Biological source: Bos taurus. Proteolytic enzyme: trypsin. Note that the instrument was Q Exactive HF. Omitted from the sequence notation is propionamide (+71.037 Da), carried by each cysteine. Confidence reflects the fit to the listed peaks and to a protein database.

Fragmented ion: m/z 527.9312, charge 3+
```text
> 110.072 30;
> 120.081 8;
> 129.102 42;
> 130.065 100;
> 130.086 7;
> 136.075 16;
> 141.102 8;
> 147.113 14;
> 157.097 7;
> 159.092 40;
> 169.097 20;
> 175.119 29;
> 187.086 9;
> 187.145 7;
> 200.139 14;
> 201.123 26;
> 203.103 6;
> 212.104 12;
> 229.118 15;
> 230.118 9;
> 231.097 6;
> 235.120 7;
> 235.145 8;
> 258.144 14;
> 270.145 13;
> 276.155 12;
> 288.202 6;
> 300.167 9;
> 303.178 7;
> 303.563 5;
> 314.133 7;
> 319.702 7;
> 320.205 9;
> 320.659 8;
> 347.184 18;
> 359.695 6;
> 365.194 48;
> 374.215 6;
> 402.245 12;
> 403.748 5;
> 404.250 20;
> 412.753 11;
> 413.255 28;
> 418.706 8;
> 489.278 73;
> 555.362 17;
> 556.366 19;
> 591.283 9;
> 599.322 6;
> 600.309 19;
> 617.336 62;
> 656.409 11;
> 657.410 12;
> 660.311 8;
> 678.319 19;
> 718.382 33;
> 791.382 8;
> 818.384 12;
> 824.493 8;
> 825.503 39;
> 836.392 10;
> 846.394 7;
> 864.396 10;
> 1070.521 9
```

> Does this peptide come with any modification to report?
The answer is no.

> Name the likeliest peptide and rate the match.
- NLHPESWTQSNIR (confidence 99%)

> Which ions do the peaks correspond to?
110.072	immonium H
159.092	immonium W
175.119	y1
200.139	a2
235.120	int. HP
288.202	y2
300.167	y5-H2O(2+)
314.133	int. PES
347.184	b3-H2O
359.695	y6(2+)
365.194	b3
402.245	y3
489.278	y4
591.283	b5
599.322	y5-H2O
600.309	y5-NH3
617.336	y5
660.311	b6-H2O
678.319	b6
718.382	y6
846.394	b7-H2O
864.396	b7

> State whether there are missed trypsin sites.
No missed cleavages.

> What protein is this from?
leucine--tRNA ligase (LARS2, E1B768), residues 143 to 155.

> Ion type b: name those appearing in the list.
b3, b5, b6 and b7.

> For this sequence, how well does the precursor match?
The m/z calculates to 527.9305, so the error is +1.4 ppm.